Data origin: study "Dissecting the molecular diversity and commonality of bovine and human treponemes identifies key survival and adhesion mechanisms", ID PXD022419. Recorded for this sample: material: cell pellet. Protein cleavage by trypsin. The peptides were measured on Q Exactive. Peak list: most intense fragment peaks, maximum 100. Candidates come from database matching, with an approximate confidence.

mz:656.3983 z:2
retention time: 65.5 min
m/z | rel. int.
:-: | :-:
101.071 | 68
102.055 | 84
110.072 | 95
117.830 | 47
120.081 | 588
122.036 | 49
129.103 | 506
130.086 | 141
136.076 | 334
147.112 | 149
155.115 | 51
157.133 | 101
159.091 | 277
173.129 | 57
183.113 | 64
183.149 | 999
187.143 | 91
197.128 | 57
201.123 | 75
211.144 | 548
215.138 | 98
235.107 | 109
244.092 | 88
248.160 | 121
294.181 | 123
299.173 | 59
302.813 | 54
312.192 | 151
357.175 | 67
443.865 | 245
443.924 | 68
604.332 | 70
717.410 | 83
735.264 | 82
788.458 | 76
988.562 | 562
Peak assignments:
y1 +K 147.11
y2 +T 248.16
y5 +NEL 604.33
y6 +L 717.41
y7 +A 788.46
y9 +TV 988.56
b2 +LP 211.14
y1-18 129.10
y1-17 130.09
a2 183.15
TV-28 internal 173.13
TV-18 internal 183.11
IT-28 internal 187.14
IT-18 internal 197.13
TV internal 201.12
IT internal 215.14
NE internal 244.09
PIT-18 internal 294.18
ALN internal 299.17
PIT internal 312.19
LNE internal 357.18
Imm-E 102.06
Sequence: LPITVALNELTK
Reliability: 99%
Theoretical neutral mass: 1310.7810 Da
Precursor error: +0.8 ppm
Explained intensity: 66%
Residues the ladder does not order: L1-P2, T4-V5, N8-L10